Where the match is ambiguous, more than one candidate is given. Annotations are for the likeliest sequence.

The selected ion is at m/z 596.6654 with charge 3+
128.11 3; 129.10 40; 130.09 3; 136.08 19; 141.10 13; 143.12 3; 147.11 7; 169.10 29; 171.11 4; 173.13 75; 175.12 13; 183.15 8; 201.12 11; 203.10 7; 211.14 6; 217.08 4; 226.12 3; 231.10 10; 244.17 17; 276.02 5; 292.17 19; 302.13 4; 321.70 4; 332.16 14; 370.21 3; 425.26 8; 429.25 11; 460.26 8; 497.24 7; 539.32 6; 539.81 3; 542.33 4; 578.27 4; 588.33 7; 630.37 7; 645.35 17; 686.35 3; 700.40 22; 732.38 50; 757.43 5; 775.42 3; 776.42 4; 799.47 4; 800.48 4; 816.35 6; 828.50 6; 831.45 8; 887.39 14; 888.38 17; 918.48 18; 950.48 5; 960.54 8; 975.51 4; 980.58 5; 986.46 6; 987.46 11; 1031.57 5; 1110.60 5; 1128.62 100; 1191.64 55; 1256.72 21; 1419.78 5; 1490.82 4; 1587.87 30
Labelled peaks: 136.08 [Imm-Y]; 141.10 [internal PA-CO]; 169.10 [internal PA]; 173.13 [a2]; 175.12 [y1]; 183.15 [internal IP-CO]; 201.12 [b2]; 211.14 [internal IP]; 292.17 [internal YK]; 332.16 [internal PAY]; 370.21 [b7-H2O²⁺]; 425.26 [y3]; 460.26 [internal PAYK]; 588.33 [y4]; 645.35 [y5]; 732.38 [y6]; 757.43 [b7]; 831.45 [y7]; 918.48 [y8]; 1031.57 [y9]; 1128.62 [y10]; 1256.72 [y11]; 1419.78 [y12]; 1490.82 [y13]; 1587.87 [y14]
Candidate sequences:
1. SIPAYKPLSVSGYHIR (confident, 99%)
Modified residues: none | Formula: C83H130N22O22 | Error: +0.8 ppm | Matched intensity: 59% | Protein match: Methylmalonyl-CoA mutase (scpA2, A0ABY3YYR0) | Position in protein: 222-237 | Measured neutral mass: 1786.974 Da

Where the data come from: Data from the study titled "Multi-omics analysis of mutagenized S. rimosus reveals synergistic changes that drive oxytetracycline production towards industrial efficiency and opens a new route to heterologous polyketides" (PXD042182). Sample source (organism): Streptomyces rimosus subsp. rimosus. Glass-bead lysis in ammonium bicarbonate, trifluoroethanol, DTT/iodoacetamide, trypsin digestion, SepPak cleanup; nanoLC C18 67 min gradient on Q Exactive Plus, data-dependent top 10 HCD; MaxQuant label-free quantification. Sample details: material: cells. Enzyme used for proteolysis: trypsin. Fragments with a clear isotope pattern were recalculated as singly charged ions.